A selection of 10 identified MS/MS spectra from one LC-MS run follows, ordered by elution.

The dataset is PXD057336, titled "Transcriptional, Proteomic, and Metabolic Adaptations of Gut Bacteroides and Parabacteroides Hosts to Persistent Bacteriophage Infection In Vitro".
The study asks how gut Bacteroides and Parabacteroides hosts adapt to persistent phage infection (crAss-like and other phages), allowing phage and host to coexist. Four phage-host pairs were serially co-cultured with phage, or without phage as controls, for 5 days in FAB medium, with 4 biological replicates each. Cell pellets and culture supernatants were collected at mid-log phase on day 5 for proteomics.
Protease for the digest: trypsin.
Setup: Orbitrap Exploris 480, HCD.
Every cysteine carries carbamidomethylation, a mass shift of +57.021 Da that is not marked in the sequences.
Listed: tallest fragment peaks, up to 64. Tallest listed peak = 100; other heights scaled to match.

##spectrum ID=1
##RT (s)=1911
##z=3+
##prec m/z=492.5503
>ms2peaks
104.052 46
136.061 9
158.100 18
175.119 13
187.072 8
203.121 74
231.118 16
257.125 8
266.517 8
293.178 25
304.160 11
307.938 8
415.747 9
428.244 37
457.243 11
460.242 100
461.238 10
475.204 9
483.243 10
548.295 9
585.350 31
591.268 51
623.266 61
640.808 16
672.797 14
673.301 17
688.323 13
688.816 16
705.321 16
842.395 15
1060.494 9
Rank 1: MVGQAM[+15.9949]HNASEER
Reliability: 99%
Theoretical neutral mass: 1474.6293 Da
Explained intensity: 47%
Neutral mass: 1474.629 Da
Identified fragments: 104.052 (immonium M); 175.119 (y1); 203.121 (a2); 231.118 (b2); 257.125 (internal GQA); 304.160 (y2); 591.268 (y5); 623.266 (y11++); 672.797 (y12++); 673.301 (y12++ isotope); 705.321 (y6)

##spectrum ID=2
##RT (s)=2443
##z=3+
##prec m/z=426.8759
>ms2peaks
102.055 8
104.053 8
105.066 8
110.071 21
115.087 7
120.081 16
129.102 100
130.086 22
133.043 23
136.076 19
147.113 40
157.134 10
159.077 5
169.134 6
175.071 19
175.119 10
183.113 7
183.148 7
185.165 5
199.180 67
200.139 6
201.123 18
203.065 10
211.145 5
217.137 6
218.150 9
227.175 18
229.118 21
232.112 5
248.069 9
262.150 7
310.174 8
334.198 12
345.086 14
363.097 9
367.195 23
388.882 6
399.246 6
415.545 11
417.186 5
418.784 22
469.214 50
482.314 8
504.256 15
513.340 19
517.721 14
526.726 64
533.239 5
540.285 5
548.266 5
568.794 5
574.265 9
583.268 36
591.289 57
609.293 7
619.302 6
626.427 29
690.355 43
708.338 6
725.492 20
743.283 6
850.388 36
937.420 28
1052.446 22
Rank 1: ILDSCVSHGYK
Reliability: 99%
Theoretical neutral mass: 1277.6074 Da
Explained intensity: 72%
Neutral mass: 1277.606 Da
Identified fragments: 110.071 (immonium H); 129.102 (y1-H2O); 130.086 (y1-NH3); 133.043 (immonium C(cam)); 136.076 (immonium Y); 147.113 (y1); 175.071 (internal DS-CO); 199.180 (a2); 201.123 (internal LD-CO); 203.065 (internal DS); 227.175 (b2); 229.118 (internal LD); 248.069 (internal SC); 310.174 (y2); 345.086 (internal DSC-H2O); 363.097 (internal DSC); 367.195 (y3); 417.186 (y7-NH3++); 469.214 (y8++); 504.256 (y4); 517.721 (y9-H2O++); 526.726 (y9++); 574.265 (y5-NH3); 583.268 (y10++); 591.289 (y5); 690.355 (y6); 850.388 (y7); 937.420 (y8); 1052.446 (y9)

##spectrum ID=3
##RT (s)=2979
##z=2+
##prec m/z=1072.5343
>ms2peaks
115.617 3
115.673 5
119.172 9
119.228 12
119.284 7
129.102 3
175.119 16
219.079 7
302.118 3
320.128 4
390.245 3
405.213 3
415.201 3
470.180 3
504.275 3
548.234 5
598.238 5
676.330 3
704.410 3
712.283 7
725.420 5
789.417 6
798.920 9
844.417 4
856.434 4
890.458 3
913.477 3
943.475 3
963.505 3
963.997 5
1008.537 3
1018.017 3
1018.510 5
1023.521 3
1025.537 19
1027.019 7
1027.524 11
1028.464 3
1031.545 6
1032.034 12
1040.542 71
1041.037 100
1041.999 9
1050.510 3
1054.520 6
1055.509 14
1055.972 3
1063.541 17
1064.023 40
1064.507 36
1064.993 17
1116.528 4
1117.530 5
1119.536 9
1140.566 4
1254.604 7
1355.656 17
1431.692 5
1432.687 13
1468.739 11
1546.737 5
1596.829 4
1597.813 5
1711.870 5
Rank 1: M[+15.9949]ATIDKLTNDGTYSNLSKR
Reliability: 99%
Theoretical neutral mass: 2143.0579 Da
Explained intensity: 60%
Neutral mass: 2143.054 Da
Identified fragments: 175.119 (y1); 219.079 (b2); 302.118 (b3-H2O); 320.128 (b3); 390.245 (y3); 415.201 (b4-H2O); 548.234 (b5); 676.330 (b6); 704.410 (y6); 725.420 (b7-CH4SO); 789.417 (b7); 798.920 (y14++); 856.434 (y15++); 890.458 (b8); 963.505 (y17++); 1025.537 (y9); 1040.542 (prec-CH4SO++); 1041.037 (prec-CH4SO++ isotope); 1063.541 (prec-H2O++); 1064.023 (prec-NH3++); 1119.536 (b10); 1140.566 (y10); 1254.604 (y11); 1355.656 (y12); 1468.739 (y13); 1596.829 (y14); 1711.870 (y15)
Looks chimeric with: MNSHQNPFAGNTPQDVTER (2+), giving 470.180 (b4); 504.275 (y4); 598.238 (b5); 712.283 (b6); 844.417 (y7); 1116.528 (y10); 1431.692 (y13)

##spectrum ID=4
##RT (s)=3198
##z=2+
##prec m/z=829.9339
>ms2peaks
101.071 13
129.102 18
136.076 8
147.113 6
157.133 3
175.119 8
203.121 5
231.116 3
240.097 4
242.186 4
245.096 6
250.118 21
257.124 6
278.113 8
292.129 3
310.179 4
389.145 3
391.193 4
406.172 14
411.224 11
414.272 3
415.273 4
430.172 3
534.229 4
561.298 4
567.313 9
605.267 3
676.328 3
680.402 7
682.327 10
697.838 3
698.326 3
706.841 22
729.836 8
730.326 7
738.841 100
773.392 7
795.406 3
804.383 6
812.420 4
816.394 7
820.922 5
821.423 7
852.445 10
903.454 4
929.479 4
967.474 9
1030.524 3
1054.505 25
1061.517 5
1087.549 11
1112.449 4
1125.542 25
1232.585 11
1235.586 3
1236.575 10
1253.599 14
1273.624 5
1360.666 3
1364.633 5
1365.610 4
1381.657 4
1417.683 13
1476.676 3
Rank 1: LKGSWGTLGNQNLDR
Reliability: 90%
Theoretical neutral mass: 1657.8536 Da
Explained intensity: 16%
Neutral mass: 1657.853 Da
Identified fragments: 101.071 (immonium Q); 175.119 (y1); 242.186 (b2); 773.392 (y14++); 816.394 (y7); 820.922 (prec-H2O++); 821.423 (prec-NH3++); 929.479 (y8); 1030.524 (y9); 1087.549 (y10); 1273.624 (y11); 1360.666 (y12); 1417.683 (y13)
Looks chimeric with: NYQQASDGDLGVTYK (2+), giving 147.113 (y1); 278.113 (b2); 310.179 (y2); 406.172 (b3); 411.224 (y3); 534.229 (b4); 567.313 (y5); 605.267 (b5); 680.402 (y6); 852.445 (y8); 967.474 (y9); 1054.505 (y10); 1125.542 (y11); 1253.599 (y12); 1381.657 (y13)

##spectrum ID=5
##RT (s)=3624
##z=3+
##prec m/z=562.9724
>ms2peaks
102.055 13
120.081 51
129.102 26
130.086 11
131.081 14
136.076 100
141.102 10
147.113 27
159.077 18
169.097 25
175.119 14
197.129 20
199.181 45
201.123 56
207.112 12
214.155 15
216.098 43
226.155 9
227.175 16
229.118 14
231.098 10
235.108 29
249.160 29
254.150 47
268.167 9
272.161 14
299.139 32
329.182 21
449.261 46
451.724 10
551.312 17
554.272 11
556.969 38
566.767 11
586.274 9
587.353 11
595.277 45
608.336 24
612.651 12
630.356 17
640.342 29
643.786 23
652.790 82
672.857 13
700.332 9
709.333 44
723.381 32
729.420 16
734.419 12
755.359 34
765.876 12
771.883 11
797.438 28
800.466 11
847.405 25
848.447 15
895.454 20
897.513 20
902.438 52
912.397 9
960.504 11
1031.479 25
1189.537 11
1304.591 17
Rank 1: QITENTDAVIRGLEK
Reliability: 90%
Theoretical neutral mass: 1685.8948 Da
Explained intensity: 14%
Neutral mass: 1685.895 Da
Identified fragments: 102.055 (immonium E); 129.102 (y1-H2O); 130.086 (y1-NH3); 147.113 (y1); 214.155 (a2); 551.312 (y10++); 556.969 (prec-H2O+++); 608.336 (y11++); 672.857 (y12++); 723.381 (y13++)
Looks chimeric with: GTLIDGTEFDSSYKR (3+), giving 159.077 (b2); 175.119 (y1); 272.161 (b3); 640.342 (y5); 902.438 (y7); 1031.479 (y8); 1189.537 (y10)

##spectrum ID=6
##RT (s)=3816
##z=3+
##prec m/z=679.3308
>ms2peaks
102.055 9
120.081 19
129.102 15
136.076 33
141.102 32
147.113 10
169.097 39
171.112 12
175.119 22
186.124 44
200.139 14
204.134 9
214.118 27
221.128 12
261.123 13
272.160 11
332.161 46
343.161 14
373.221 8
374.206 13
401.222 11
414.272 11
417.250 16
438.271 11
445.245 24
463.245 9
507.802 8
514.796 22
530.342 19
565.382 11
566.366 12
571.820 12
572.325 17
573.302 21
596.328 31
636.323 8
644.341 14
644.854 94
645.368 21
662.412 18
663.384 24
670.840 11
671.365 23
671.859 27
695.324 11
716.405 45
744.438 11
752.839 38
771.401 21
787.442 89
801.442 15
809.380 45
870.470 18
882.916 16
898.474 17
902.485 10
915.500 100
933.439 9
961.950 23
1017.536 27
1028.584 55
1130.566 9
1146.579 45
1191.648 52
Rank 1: LGTFLDDQDETGPAICRK
Reliability: 99%
Theoretical neutral mass: 2034.9681 Da
Explained intensity: 17%
Neutral mass: 2034.971 Da
Identified fragments: 102.055 (immonium E); 120.081 (immonium F); 129.102 (y1-H2O); 147.113 (y1); 171.112 (b2); 272.160 (b3); 401.222 (y7++); 463.245 (y3); 695.324 (y12++); 752.839 (y13++); 801.442 (y7); 809.380 (y14++); 882.916 (y15++); 902.485 (y8); 933.439 (y16++); 961.950 (y17++)

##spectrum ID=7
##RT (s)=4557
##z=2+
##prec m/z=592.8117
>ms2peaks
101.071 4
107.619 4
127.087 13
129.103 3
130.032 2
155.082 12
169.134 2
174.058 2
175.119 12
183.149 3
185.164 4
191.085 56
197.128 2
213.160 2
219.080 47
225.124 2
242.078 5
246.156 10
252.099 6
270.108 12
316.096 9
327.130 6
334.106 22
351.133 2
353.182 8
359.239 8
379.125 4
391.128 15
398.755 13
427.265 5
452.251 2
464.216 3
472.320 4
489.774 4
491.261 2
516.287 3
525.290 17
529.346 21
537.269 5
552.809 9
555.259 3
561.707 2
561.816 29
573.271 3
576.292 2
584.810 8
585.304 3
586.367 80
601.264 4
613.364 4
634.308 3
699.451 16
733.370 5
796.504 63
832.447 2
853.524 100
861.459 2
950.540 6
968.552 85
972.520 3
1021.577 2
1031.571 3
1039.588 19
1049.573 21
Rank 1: [-17.0265]-QIQVVAEDATK
Reliability: 90%
Theoretical neutral mass: 1183.6085 Da
Explained intensity: 4%
Neutral mass: 1183.609 Da
Identified fragments: 101.071 (immonium Q); 129.103 (y1-H2O); 197.128 (a2); 225.124 (b2); 353.182 (b3); 452.251 (b4); 634.308 (y6); 733.370 (y7); 832.447 (y8)

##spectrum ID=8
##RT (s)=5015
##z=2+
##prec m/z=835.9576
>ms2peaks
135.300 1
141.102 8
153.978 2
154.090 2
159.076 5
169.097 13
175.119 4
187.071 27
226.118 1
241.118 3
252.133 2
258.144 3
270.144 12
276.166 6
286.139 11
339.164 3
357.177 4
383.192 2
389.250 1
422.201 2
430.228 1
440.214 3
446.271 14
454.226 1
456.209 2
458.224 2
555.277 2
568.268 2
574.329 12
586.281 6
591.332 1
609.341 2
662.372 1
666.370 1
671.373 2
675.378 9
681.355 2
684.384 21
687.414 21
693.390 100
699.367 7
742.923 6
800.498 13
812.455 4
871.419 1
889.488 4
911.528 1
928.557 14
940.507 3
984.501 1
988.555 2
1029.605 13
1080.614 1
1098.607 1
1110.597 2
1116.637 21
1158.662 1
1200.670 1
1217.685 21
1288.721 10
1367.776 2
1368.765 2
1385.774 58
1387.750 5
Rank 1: DAVPATSTQILQGITR
Reliability: 99%
Theoretical neutral mass: 1669.8999 Da
Explained intensity: 86%
Neutral mass: 1669.901 Da
Identified fragments: 141.102 (internal PA-CO); 159.076 (a2); 169.097 (internal PA); 175.119 (y1); 187.071 (b2); 252.133 (internal PAT-H2O); 258.144 (a3); 270.144 (internal PAT); 276.166 (y2); 286.139 (b3); 357.177 (internal PATS); 383.192 (b4); 389.250 (y3); 430.228 (internal STQI); 446.271 (y4); 454.226 (b5); 458.224 (internal PATST); 555.277 (b6); 574.329 (y5); 586.281 (internal PATSTQ); 609.341 (y11++); 684.384 (y13-H2O++); 687.414 (y6); 693.390 (y13++); 742.923 (y14++); 800.498 (y7); 871.419 (b9); 911.528 (y8-NH3); 928.557 (y8); 984.501 (b10); 1029.605 (y9); 1116.637 (y10); 1217.685 (y11); 1288.721 (y12); 1385.774 (y13)

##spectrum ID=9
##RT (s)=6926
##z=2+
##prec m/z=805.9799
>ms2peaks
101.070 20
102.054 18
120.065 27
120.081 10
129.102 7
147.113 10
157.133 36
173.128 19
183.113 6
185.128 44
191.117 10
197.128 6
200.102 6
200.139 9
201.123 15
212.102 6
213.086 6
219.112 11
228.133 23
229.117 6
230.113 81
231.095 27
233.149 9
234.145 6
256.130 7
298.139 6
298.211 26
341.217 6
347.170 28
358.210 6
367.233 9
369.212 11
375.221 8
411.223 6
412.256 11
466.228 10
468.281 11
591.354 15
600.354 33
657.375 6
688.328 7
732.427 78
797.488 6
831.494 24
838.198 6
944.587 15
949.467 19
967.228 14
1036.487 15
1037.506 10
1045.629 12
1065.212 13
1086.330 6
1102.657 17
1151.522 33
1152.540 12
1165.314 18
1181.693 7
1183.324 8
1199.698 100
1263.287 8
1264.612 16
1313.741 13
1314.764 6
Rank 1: AILNPGTLVPFLVEK
Reliability: 99%
Theoretical neutral mass: 1609.9443 Da
Explained intensity: 55%
Neutral mass: 1609.945 Da
Identified fragments: 102.054 (immonium E); 120.081 (immonium F); 129.102 (y1-H2O); 147.113 (y1); 157.133 (a2); 185.128 (b2); 197.128 (internal VP); 200.139 (internal LN-CO); 201.123 (internal VE-CO); 212.102 (internal NP); 228.133 (internal LN); 229.117 (internal VE); 256.130 (internal PGT); 298.211 (b3); 341.217 (internal ILN); 358.210 (internal PFL); 369.212 (internal PGTL); 375.221 (y3); 412.256 (b4); 468.281 (internal PGTLV); 591.354 (y11-H2O++); 600.354 (y11++); 657.375 (y12++); 732.427 (y6); 831.494 (y7); 944.587 (y8); 1045.629 (y9); 1102.657 (y10); 1181.693 (y11-H2O); 1199.698 (y11); 1313.741 (y12)
Looks chimeric with: FAQIDSPESGIMTSK (2+), giving 219.112 (b2); 234.145 (y2); 347.170 (b3); 466.228 (y4); 949.467 (y9); 1151.522 (y11); 1264.612 (y12)

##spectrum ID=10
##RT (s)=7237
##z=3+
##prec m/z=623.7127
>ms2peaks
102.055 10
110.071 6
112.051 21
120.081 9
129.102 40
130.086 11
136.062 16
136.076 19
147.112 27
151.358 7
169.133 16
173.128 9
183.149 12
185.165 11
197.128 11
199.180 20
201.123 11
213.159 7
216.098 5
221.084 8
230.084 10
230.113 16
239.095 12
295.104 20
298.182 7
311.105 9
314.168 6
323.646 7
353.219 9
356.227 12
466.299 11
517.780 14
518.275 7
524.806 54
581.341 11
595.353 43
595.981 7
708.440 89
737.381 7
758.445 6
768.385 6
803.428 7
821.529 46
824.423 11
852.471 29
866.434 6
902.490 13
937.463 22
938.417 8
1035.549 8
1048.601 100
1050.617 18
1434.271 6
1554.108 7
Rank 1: KGAVPAALIPVSIKDYVK
Reliability: 90%
Theoretical neutral mass: 1868.1135 Da
Explained intensity: 62%
Neutral mass: 1868.116 Da
Identified fragments: 120.081 (b3-H2O++); 129.102 (y1-H2O); 130.086 (y1-NH3); 136.076 (immonium Y); 147.112 (y1); 169.133 (internal VP-CO); 173.128 (internal SI-CO); 197.128 (internal VP); 201.123 (internal SI); 298.182 (b7++); 353.219 (internal PAAL); 356.227 (b4); 466.299 (internal PAALI); 524.806 (y9++); 581.341 (y10++); 595.353 (b7); 708.440 (b8); 821.529 (b9); 852.471 (y7); 1048.601 (y9)